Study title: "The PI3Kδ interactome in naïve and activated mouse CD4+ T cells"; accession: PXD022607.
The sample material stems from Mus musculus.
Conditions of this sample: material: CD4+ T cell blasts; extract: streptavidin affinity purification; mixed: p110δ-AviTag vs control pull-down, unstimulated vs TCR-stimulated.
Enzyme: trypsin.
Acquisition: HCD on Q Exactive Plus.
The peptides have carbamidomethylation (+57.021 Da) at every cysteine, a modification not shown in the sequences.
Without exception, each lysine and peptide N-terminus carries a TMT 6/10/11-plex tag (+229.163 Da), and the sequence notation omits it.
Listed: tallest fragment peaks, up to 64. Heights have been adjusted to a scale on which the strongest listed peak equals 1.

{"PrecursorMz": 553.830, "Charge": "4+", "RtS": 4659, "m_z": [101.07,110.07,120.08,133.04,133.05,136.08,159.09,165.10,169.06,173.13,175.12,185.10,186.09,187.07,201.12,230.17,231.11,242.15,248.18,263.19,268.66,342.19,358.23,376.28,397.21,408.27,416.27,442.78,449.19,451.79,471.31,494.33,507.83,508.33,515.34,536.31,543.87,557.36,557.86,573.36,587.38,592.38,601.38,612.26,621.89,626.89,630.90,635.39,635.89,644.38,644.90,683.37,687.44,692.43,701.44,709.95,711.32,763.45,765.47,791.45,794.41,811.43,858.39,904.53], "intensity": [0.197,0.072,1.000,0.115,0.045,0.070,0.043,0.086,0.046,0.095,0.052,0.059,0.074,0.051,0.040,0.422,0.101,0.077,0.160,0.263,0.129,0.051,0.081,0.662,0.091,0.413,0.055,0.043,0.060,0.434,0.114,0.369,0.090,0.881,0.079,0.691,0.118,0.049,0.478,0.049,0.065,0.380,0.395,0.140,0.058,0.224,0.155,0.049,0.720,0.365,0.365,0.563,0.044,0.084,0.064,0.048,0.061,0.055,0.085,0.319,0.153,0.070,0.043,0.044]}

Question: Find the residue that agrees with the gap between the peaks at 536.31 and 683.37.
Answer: Measured gap 147.06 versus residue mass 147.07: a match to phenylalanine (F).

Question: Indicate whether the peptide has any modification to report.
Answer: The answer is no.

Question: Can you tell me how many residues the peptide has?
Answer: 13 residues long.

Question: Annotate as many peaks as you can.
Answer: 376.28 = y1 +K; 536.31 = y2 +C; 268.66 = y2++; 683.37 = y3 +F; 342.19 = y3++; 811.43 = y4 +Q; 408.27 = b3++ +LKD; 451.79 = b4++ +S; 508.33 = b5++ +L; 557.86 = b6++ +V; 601.38 = b7++ +S; 644.90 = b8++ +S; 701.44 = b9++ +L; 765.47 = b10++ +Q; 794.41 = y4-NH3; 442.78 = b4-H2O++; 592.38 = b7-H2O++; 635.89 = b8-H2O++; 692.43 = b9-H2O++; 173.13 = internal SL-CO; 201.12 = internal SL; 242.15 = internal LQ; 101.07 = Imm-Q; 120.08 = Imm-F; 133.04 = Imm-C(cam); 230.17 = whole tag

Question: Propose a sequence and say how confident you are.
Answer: LKDSLVSSLQFCK
Conf.: 99%

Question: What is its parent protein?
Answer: Cleavage and polyadenylation specificity factor subunit 2 (Cpsf2, O35218), residues 610 to 622.

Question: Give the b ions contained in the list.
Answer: b3, b4, b5, b6, b7, b8, b9 and b10.